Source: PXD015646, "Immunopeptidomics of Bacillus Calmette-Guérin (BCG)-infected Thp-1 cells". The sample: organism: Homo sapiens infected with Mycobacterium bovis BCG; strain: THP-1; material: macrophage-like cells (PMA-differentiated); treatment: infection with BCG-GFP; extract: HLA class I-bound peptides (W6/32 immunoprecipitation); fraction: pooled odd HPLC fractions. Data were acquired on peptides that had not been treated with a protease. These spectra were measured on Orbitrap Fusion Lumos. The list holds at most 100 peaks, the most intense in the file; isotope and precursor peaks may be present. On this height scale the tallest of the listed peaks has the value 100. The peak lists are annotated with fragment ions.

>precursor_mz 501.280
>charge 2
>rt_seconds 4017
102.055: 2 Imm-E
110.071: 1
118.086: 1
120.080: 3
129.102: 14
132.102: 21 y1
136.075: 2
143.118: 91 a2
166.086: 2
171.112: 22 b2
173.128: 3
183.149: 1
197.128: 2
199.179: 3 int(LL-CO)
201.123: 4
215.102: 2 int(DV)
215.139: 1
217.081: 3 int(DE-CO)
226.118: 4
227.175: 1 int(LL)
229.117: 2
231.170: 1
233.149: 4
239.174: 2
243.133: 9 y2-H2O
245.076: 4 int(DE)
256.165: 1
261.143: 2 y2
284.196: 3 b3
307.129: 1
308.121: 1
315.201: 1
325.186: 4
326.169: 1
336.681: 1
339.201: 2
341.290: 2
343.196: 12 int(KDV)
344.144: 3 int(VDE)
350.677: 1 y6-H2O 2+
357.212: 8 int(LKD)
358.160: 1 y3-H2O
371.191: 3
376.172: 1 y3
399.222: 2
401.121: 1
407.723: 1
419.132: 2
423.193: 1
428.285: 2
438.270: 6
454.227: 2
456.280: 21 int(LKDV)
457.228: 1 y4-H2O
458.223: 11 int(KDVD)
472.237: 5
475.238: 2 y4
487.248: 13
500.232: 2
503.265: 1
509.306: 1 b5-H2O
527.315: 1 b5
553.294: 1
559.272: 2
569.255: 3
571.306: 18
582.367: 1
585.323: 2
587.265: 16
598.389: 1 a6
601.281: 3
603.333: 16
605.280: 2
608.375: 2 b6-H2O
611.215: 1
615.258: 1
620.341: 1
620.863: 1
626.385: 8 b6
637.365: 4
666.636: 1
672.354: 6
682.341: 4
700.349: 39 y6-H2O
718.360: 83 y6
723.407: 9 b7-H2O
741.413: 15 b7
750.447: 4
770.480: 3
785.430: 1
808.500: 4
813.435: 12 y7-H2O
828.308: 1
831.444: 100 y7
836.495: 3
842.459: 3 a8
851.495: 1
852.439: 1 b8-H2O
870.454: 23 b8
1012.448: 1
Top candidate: GLLKDVDEL, probability 65% or GLLDKVDEL, probability 35%
These differ by one swap of neighbours.
Neutral mass: 1000.545 Da